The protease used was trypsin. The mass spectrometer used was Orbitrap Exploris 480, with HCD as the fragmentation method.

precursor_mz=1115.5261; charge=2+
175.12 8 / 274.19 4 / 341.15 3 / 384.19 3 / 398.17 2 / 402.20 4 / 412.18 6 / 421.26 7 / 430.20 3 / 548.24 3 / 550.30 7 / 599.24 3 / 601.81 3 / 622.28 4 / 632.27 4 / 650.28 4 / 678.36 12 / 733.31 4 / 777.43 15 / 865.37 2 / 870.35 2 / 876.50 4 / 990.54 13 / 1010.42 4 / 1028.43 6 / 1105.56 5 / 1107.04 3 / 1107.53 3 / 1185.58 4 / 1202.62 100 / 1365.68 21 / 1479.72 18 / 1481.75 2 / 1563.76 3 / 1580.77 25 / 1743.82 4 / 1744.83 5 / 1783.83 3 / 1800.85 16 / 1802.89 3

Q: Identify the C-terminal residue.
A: The residue is arginine (R).

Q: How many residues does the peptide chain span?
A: Residues: 20.

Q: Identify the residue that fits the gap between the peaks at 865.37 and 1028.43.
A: Gap of 163.06 observed, consistent with residue mass 163.06 for tyrosine (Y).

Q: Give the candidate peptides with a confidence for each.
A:
  ASN[Deamidated]GVGYTNYPDNVVQEFVR: 90%

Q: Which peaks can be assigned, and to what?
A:
* 175.12 = y1+
* 274.19 = y2+
* 402.20 = a5+
* 412.18 = b5-H2O+
* 421.26 = y3+
* 430.20 = b5+
* 550.30 = y4+
* 601.81 = y10++
* 622.28 = a7+
* 632.27 = b7-H2O+
* 650.28 = b7+
* 678.36 = y5+
* 733.31 = b8-H2O+
* 777.43 = y6+
* 865.37 = b9+
* 876.50 = y7+
* 990.54 = y8+
* 1010.42 = b10-H2O+
* 1028.43 = b10+
* 1105.56 = y9+
* 1185.58 = y10-NH3+
* 1202.62 = y10+
* 1365.68 = y11+
* 1479.72 = y12+
* 1563.76 = y13-NH3+
* 1580.77 = y13+
* 1743.82 = y14+
* 1744.83 = y14+ isotope
* 1783.83 = y15-NH3+
* 1800.85 = y15+

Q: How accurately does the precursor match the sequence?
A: Computed m/z 1115.5242, giving +1.7 ppm error.